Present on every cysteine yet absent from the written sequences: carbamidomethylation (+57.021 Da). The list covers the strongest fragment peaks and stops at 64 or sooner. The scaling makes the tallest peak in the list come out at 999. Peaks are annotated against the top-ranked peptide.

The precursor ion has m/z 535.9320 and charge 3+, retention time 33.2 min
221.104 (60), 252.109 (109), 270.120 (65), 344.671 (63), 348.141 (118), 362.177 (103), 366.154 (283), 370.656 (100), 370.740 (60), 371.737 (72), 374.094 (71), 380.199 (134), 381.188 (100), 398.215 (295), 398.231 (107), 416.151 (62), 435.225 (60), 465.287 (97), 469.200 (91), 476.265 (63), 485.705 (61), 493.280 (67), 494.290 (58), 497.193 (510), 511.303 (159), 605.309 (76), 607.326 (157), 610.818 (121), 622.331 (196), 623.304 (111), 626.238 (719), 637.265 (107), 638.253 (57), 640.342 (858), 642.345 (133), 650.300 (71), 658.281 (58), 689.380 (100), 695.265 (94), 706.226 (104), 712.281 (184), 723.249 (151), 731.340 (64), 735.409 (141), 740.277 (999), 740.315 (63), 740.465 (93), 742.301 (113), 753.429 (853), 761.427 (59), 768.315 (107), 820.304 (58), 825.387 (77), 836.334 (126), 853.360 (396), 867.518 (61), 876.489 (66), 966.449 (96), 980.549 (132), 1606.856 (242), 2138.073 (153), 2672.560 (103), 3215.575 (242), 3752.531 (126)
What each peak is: y3 +HNK (398.215); y4 +L (511.303); y5 +E (640.342); y6 +L (753.429); y8 +NL (980.549); b2 +HN (252.109); b3 +N (366.154); b4 +M (497.193); b5 +E (626.238); b6 +N (740.277); b7 +L (853.360); b8 +L (966.449); y3-NH3 (381.188); y5-H2O (622.331); y6-H2O (735.409); b3-H2O (348.141); b6-NH3 (723.249); b7-NH3 (836.334); a4 (469.200); a6 (712.281); int. LELH (493.280)
Match: HNNMENLLELHNK [0.99]
Modifications: none; Calculated mass: 1604.7729 Da; Error: +0.8 ppm; Intensity explained: 62%; Bonds covered: 9 of 12; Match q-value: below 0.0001; Protein match: Tubby-like protein (XAT740_LOCUS1211, A0A813QFP1)

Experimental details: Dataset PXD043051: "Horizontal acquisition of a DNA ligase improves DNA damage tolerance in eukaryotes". The specimen is from Adineta vaga. Sample conditions: material: whole animal soluble protein extract. The digesting enzyme was trypsin. Data were collected on timsTOF Pro.